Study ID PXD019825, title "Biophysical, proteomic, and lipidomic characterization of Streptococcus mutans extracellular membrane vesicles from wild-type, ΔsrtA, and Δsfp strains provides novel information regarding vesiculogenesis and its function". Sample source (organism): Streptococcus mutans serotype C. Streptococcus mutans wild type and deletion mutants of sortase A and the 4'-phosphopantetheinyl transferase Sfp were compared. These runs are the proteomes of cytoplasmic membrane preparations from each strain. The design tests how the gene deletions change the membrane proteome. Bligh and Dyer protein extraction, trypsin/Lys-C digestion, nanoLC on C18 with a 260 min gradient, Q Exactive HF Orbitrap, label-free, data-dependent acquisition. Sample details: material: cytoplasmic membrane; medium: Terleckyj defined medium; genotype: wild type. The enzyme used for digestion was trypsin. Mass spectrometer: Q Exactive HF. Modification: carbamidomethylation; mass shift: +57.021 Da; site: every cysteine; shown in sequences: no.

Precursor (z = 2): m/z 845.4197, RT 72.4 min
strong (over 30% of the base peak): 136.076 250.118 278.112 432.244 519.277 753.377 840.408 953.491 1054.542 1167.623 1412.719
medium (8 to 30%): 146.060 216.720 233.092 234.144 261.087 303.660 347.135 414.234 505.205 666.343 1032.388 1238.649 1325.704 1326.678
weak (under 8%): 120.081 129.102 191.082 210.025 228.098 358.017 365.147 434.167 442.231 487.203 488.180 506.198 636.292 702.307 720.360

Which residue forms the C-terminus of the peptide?
K (lysine).

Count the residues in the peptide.
Number of residues: 16.

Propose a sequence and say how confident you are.
NYSSALTISSFSPTSK (0.99)

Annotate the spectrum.
- a2, 250.118
- y4, 432.244
- y8, 840.408
- b2, 278.112
- y10, 1054.542
- y5, 519.277
- Y immonium, 136.076
- y9, 953.491
- y11, 1167.623
- y14, 1412.719
- y7, 753.377
- y13, 1325.704
- b2-NH3, 261.087
- y12, 1238.649
- b5-H2O, 505.205
- b3-H2O, 347.135
- y6, 666.343
- y4-H2O, 414.234
- y2, 234.144
- b3, 365.147
- y1-H2O, 129.102
- b4-H2O, 434.167
- F immonium, 120.081
- b6, 636.292

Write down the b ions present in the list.
b2, b3 and b6.

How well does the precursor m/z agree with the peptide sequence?
m/z calculated: 845.4201. Resulting error: -0.5 ppm.

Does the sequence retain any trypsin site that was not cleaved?
It has none.